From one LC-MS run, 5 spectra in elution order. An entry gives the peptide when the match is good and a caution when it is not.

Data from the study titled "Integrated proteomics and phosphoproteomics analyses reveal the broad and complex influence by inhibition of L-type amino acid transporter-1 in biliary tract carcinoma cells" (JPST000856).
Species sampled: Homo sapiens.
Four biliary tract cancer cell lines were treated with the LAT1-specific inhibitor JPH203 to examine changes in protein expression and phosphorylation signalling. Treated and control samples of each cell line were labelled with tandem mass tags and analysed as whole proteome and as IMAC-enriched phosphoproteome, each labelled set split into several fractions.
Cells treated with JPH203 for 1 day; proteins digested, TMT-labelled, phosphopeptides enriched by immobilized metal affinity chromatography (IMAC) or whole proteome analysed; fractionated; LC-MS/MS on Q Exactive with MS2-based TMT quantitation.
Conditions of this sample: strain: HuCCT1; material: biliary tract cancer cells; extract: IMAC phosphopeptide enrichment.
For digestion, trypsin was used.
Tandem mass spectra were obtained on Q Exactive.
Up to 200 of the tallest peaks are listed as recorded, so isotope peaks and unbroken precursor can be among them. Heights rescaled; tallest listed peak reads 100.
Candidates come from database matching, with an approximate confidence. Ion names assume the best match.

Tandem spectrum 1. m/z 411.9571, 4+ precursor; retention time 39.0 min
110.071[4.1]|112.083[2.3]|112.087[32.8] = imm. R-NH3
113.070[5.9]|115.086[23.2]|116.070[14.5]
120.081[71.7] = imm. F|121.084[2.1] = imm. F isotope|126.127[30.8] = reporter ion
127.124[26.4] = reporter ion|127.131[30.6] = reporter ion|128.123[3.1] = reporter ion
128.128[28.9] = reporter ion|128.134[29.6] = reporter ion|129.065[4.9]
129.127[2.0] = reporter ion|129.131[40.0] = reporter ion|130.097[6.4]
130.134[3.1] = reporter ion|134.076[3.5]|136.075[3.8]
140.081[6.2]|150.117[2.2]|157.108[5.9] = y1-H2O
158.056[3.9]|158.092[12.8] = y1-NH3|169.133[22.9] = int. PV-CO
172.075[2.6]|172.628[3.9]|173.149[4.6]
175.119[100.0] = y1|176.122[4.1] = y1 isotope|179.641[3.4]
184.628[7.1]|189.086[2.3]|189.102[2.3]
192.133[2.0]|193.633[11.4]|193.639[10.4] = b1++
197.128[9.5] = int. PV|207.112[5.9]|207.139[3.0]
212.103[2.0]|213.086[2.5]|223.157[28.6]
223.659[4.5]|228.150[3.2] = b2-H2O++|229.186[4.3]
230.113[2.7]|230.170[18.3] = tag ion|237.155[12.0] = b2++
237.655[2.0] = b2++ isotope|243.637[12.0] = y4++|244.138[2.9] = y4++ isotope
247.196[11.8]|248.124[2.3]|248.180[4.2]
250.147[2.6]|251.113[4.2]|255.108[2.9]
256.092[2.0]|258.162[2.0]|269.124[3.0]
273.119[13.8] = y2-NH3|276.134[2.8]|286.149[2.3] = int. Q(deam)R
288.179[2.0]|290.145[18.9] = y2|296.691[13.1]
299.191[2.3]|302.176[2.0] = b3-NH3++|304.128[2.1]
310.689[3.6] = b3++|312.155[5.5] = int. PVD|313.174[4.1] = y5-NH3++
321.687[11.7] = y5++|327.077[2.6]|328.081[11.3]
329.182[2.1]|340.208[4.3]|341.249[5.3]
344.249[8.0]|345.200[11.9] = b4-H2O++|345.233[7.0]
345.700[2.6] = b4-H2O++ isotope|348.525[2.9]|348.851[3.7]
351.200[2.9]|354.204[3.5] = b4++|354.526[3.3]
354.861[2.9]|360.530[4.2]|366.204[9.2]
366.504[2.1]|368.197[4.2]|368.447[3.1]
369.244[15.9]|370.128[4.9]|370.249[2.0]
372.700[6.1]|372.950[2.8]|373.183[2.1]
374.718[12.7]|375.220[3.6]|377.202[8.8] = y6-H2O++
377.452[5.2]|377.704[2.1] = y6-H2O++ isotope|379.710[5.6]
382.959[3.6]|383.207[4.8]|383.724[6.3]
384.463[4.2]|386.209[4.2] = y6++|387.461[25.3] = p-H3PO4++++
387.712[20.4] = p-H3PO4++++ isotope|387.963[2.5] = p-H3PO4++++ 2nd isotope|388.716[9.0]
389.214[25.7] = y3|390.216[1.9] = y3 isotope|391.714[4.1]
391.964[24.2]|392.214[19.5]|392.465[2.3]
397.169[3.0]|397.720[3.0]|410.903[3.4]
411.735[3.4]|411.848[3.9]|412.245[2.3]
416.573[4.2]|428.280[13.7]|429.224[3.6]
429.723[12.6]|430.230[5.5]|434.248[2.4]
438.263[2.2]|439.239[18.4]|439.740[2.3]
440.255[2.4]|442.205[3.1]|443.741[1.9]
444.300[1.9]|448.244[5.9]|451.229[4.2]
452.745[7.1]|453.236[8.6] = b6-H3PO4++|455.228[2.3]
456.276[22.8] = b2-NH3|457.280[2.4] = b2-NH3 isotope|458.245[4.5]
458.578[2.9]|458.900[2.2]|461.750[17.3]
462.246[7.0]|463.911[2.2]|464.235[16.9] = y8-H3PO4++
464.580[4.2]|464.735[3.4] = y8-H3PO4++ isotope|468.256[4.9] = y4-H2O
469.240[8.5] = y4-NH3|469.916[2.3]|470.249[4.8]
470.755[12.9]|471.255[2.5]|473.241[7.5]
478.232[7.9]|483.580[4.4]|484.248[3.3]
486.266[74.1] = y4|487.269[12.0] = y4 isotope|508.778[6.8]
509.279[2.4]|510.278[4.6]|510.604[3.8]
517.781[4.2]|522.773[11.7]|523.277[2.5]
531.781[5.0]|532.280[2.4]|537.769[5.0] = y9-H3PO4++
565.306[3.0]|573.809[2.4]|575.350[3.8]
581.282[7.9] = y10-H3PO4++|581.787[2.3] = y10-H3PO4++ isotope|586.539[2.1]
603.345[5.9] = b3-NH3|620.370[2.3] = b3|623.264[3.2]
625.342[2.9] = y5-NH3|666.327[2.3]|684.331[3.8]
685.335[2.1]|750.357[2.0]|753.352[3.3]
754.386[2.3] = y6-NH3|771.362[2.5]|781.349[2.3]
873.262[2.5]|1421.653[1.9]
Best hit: (tmt)-RSFSS(ph)Q(deam)RPVDR (moderate) / (tmt)-RSFS(ph)SQRPVDR with an M+1 precursor (very low)

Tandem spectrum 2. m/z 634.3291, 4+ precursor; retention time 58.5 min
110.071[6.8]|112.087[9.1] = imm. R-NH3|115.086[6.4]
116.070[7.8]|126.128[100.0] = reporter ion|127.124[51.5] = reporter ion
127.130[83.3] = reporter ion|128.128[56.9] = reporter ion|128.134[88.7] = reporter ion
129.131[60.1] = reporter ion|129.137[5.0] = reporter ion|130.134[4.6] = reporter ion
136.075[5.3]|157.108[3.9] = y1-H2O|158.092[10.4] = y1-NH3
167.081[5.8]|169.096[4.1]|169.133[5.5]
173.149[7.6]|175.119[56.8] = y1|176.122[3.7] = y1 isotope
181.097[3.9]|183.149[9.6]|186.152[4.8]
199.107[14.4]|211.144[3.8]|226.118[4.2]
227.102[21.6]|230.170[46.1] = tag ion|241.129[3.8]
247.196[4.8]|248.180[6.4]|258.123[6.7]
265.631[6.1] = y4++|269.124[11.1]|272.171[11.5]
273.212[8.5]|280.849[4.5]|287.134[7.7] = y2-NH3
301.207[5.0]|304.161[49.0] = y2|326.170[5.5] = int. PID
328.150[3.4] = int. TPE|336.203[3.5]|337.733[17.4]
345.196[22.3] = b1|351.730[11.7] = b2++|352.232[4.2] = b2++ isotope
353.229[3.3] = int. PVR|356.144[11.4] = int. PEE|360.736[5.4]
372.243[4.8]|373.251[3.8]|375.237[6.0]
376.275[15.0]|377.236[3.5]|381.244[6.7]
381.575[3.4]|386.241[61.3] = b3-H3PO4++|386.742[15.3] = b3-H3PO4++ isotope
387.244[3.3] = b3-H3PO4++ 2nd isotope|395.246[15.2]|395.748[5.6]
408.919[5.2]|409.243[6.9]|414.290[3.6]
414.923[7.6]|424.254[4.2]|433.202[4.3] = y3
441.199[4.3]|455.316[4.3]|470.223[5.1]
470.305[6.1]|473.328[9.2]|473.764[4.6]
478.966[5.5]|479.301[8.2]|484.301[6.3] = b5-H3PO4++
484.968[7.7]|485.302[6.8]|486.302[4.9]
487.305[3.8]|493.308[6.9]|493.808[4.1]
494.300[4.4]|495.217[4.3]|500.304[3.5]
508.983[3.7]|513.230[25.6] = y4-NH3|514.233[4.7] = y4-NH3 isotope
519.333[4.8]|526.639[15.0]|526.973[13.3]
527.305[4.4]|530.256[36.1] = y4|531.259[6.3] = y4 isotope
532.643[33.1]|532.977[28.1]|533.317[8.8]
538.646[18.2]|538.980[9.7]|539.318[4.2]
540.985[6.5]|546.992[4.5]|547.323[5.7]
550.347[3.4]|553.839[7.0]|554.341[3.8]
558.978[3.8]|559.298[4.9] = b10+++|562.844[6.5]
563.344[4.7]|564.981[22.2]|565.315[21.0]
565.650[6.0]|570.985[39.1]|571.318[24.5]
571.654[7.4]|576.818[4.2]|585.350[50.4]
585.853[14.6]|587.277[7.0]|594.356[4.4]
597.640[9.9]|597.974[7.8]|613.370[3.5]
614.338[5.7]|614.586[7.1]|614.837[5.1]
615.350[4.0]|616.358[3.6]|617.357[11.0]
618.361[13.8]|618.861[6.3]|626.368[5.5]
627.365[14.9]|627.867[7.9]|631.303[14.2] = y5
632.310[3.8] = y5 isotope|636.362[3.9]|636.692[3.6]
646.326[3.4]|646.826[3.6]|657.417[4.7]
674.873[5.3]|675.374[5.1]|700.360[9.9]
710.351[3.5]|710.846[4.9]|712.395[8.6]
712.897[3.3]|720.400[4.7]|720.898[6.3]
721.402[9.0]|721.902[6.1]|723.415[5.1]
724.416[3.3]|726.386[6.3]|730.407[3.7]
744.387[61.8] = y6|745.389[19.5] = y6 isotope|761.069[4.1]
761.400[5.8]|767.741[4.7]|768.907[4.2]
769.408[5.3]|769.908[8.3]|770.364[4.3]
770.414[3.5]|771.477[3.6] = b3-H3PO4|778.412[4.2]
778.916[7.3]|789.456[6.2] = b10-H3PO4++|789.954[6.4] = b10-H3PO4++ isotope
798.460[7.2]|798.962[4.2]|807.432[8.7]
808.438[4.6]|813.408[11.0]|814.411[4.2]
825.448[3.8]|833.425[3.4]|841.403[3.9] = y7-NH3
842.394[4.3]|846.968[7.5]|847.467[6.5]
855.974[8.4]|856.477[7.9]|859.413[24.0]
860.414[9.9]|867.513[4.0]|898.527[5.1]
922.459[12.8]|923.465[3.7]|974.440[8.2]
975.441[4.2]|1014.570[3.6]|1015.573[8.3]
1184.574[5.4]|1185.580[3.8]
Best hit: (tmt)-DK(tmt)S(ph)PVREPIDNLTPEER with an M+1 precursor (high)
Bonds covered: 9 of 16

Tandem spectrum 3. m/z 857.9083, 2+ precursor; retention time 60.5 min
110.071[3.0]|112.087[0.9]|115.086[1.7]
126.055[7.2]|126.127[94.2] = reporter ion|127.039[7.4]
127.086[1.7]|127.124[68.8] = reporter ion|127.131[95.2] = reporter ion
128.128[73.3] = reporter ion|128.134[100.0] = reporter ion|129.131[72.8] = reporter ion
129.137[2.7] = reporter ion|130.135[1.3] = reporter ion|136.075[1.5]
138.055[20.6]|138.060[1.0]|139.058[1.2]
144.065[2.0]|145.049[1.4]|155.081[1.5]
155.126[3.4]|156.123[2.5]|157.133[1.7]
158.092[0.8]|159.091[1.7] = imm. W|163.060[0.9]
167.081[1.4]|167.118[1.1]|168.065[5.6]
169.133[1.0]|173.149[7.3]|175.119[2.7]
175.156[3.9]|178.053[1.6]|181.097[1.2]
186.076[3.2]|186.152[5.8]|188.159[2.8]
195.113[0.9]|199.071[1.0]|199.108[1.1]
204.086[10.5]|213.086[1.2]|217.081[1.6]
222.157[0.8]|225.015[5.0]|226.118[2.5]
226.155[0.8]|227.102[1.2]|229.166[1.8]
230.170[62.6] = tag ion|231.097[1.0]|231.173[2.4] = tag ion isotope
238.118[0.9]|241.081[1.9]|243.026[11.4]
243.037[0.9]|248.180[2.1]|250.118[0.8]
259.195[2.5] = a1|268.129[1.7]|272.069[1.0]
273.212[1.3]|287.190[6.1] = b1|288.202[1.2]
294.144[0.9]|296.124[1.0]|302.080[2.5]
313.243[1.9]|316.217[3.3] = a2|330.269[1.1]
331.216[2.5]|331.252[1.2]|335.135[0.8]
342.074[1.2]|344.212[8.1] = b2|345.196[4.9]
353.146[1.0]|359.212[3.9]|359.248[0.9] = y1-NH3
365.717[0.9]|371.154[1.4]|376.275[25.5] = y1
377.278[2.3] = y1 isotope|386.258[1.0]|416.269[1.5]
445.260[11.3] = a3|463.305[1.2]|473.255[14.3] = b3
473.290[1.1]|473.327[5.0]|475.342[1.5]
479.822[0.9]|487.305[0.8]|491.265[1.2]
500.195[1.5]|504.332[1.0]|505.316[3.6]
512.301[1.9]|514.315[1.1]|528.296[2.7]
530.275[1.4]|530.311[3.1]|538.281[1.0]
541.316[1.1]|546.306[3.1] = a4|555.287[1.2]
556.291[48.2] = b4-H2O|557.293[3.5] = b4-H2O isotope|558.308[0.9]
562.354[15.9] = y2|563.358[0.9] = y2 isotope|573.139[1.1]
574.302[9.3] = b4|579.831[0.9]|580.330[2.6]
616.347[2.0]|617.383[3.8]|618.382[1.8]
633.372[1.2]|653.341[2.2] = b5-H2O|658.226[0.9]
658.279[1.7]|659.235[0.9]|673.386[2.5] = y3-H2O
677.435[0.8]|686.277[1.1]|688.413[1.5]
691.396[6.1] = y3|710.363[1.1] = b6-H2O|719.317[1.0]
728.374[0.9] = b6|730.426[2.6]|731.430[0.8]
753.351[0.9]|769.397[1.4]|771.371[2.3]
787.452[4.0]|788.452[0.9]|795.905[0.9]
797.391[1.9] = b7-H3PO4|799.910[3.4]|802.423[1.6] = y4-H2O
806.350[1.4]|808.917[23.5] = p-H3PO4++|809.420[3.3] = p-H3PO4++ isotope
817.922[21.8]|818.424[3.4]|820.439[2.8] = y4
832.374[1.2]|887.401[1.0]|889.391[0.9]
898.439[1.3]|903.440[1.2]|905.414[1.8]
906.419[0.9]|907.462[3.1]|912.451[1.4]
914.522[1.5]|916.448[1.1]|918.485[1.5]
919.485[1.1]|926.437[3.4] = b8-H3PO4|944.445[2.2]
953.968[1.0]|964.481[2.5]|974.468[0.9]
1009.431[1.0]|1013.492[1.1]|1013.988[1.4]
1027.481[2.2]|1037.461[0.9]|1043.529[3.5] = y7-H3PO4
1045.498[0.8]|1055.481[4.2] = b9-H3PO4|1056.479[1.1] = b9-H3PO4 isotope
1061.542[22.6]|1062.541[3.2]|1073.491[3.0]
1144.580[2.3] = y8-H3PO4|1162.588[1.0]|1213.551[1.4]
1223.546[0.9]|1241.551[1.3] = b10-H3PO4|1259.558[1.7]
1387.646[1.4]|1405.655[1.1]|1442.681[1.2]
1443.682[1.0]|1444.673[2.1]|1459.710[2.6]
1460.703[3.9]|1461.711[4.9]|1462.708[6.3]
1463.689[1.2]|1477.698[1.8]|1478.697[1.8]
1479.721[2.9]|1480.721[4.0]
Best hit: (tmt)-GGETPGS(ph)EQ(deam)WK(tmt) (high)
Bonds covered: 9 of 10

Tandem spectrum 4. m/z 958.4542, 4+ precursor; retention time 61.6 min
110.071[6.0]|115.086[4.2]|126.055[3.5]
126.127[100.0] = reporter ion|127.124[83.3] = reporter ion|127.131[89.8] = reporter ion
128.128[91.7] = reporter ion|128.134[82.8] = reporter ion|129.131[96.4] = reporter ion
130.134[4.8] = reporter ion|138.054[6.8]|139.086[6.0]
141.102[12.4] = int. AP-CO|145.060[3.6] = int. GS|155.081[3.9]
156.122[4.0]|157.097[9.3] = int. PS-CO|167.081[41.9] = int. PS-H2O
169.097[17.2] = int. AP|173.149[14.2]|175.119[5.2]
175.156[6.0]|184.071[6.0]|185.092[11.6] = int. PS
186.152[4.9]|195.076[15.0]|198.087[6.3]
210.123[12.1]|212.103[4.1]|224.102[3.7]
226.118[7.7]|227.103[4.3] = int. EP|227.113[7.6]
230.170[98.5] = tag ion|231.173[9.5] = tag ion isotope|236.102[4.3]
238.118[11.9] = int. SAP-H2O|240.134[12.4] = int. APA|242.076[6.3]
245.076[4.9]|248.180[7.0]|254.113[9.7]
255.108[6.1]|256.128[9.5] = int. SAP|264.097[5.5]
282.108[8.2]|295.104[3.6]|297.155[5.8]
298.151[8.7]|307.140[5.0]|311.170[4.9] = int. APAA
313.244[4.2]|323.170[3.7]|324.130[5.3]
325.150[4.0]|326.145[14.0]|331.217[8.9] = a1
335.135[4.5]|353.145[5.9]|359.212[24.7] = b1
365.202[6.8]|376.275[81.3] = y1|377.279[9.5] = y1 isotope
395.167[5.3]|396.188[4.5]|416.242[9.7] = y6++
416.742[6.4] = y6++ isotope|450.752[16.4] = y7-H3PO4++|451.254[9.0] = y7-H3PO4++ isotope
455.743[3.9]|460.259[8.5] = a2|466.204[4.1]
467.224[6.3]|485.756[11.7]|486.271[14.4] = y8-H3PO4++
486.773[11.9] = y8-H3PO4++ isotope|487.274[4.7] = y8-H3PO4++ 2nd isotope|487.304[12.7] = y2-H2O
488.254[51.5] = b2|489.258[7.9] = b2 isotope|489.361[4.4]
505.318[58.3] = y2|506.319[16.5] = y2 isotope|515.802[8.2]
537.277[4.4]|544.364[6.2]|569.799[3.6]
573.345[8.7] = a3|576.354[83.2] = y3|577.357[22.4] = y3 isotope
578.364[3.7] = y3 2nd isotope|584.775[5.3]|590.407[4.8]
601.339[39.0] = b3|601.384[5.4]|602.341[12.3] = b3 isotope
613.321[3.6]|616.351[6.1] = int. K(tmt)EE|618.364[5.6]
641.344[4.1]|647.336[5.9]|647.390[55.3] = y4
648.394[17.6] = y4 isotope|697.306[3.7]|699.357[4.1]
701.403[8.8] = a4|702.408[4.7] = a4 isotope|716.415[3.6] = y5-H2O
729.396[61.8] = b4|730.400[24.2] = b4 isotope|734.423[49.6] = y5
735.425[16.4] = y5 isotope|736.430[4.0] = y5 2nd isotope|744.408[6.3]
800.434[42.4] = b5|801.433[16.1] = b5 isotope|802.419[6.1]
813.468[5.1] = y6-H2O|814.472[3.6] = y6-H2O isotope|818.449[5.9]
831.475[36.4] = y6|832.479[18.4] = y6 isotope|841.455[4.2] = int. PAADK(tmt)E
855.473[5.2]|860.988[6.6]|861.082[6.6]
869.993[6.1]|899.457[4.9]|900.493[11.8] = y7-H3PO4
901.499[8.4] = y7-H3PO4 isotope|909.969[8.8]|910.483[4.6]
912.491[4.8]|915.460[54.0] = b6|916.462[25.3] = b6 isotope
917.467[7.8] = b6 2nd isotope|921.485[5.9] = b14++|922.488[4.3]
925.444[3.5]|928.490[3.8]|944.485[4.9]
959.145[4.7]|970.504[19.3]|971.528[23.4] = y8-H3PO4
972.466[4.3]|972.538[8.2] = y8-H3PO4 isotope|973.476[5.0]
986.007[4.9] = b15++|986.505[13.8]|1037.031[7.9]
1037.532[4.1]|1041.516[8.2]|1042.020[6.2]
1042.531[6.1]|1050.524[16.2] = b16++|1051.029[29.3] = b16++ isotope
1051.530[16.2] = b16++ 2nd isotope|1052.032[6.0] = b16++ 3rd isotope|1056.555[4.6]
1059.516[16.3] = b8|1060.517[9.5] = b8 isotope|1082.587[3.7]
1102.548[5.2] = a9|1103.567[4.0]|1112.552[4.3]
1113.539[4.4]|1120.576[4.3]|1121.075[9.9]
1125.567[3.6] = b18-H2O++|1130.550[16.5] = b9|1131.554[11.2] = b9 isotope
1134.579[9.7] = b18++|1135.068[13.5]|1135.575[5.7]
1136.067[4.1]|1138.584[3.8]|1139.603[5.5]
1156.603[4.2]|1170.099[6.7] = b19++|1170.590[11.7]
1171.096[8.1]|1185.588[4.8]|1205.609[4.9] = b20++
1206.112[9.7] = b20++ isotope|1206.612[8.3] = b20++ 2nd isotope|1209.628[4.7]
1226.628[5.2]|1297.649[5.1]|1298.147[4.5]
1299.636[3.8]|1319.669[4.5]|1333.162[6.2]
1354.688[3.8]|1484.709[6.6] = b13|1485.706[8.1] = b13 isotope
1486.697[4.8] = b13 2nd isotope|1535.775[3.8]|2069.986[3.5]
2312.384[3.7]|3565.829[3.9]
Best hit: (tmt)-EELQAN(deam)GSAPAADK(tmt)EEPAAAGS(ph)GAAS(ph)PSAAEK(tmt) (high)
Bonds covered: 21 of 31

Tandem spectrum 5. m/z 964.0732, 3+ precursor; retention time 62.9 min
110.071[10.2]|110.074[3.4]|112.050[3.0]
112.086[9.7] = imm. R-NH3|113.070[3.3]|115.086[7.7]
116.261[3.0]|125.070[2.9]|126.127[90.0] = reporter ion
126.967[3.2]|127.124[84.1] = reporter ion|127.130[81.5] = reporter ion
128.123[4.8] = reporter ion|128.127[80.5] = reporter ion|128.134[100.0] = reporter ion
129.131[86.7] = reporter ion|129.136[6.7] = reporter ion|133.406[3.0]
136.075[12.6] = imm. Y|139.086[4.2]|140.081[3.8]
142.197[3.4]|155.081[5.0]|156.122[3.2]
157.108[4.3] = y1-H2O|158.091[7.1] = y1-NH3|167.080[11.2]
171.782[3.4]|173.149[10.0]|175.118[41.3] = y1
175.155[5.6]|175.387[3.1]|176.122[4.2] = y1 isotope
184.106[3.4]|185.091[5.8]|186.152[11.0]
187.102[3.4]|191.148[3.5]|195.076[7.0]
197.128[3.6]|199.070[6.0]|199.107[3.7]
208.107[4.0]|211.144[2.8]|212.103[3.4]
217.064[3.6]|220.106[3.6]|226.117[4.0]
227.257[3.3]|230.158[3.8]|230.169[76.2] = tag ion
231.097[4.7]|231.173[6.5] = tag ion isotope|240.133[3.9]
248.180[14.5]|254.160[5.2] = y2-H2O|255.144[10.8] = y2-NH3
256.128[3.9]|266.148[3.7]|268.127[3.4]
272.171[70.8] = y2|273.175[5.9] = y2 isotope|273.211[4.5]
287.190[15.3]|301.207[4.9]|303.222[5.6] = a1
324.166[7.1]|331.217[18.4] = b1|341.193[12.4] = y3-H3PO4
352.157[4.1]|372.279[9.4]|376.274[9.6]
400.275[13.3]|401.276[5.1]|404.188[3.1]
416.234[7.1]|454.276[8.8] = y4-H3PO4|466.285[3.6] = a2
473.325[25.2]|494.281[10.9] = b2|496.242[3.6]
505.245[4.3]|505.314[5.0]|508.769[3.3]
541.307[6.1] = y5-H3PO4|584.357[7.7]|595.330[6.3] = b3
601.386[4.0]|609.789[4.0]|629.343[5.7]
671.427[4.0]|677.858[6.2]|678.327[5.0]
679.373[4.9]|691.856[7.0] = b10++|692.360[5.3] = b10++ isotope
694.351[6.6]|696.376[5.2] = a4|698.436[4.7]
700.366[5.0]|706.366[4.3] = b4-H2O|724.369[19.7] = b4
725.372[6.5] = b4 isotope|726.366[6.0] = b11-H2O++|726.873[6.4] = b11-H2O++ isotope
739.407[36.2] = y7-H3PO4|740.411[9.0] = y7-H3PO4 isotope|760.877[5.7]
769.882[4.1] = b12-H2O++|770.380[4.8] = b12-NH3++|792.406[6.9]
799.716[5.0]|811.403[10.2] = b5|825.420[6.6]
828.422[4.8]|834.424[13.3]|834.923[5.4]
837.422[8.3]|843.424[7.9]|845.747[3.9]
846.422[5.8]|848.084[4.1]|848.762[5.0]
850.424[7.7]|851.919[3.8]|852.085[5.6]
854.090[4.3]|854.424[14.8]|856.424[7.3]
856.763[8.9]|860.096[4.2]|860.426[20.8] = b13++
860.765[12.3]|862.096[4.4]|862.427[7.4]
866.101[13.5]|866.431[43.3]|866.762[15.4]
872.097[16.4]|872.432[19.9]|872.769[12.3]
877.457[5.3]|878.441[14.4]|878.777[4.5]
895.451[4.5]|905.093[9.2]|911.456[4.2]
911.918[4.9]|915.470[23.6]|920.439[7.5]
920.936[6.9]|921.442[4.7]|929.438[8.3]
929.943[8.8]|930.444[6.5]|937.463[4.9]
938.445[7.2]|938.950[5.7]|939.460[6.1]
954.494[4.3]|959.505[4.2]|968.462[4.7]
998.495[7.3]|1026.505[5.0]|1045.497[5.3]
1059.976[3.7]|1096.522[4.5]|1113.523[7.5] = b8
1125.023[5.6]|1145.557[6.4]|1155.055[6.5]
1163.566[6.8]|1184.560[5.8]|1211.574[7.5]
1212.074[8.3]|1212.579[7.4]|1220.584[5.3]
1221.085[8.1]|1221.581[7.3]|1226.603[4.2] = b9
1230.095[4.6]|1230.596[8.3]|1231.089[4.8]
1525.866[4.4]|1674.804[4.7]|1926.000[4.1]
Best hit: (tmt)-TYTESQSSLRSSYS(ph)S(ph)PTSLS(ph)PR (high) / (tmt)-TYTESQSSLRSSYSS(ph)PT(ph)SLS(ph)PR (very low)
The site of the modification is ambiguous.
Bonds covered: 11 of 21